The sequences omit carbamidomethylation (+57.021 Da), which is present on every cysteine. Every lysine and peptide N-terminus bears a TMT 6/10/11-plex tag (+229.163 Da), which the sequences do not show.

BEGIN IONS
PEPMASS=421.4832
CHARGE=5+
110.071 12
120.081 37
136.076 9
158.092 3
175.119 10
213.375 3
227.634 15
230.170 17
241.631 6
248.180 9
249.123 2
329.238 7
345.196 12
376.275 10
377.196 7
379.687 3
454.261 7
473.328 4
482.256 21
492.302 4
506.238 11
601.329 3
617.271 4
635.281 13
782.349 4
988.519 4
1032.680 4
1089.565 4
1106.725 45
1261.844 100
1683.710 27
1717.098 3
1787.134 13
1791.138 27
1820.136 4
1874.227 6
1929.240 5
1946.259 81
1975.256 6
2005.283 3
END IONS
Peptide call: EKKPEAKK
Estimated confidence: weak, 60%
Other possibilities: something else [weak, 40%]
Interpreted peaks: 376.28 = y1 | 230.17 = tag ion

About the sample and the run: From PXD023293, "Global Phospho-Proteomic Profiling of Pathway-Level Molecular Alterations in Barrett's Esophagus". The sample analysed here came from Homo sapiens. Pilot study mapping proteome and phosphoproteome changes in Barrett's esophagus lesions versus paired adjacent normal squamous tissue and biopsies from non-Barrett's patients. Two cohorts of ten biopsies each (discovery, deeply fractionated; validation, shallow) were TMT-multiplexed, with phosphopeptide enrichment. Recorded for this sample: material: esophageal biopsy; multiplexed: Barrett's esophagus, paired adjacent normal and non-Barrett's control biopsies. The digestion used trypsin. Instrument used: Q Exactive HF-X. Fragment m/z values are singly charged equivalents where a charge could be assigned, and as recorded otherwise.